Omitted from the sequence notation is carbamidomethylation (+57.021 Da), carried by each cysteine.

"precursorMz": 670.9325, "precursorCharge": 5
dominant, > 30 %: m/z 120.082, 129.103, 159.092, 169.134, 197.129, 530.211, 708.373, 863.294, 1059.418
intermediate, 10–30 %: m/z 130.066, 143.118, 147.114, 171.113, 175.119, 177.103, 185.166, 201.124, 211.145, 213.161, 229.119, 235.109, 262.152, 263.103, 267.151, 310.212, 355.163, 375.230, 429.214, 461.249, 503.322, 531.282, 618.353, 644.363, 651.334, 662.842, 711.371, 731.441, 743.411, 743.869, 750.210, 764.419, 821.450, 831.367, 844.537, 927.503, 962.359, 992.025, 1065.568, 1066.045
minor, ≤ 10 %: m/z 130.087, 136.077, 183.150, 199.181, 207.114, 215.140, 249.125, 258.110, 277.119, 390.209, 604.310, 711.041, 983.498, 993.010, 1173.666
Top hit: IKDACENWGFFECVNHGISLELLDKVEK (90%)
Intensity explained: 32%
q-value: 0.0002
Measured neutral mass: 3349.626 Da
Residues whose order the peaks leave open: I1-N7, W8-F10, C13-I18, S19-E21, V26-E27
Assigned peaks: 147.11 y1+, 375.23 y3+, 503.32 y4+, 618.35 y5+, 731.44 y6+, 844.54 y7+, 1173.67 y10+, 927.50 y16++, 992.03 y17++, 1065.57 y18++, 831.37 b7+, 129.10 y1-H2O+, 130.09 y1-NH3+, 130.07 y2-NH3++, 983.50 y17-NH3++, 120.08 immonium F, 159.09 immonium W

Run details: Organism(s): Arabidopsis thaliana. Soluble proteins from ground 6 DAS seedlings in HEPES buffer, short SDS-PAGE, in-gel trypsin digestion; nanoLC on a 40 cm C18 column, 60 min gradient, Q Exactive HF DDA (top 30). Experimental condition: strain: Col-0; genotype: wild type; material: seedlings (cotyledons); treatment: none (no lincomycin); time: 6 days after sowing; extract: soluble protein fraction. Digestion protease: trypsin.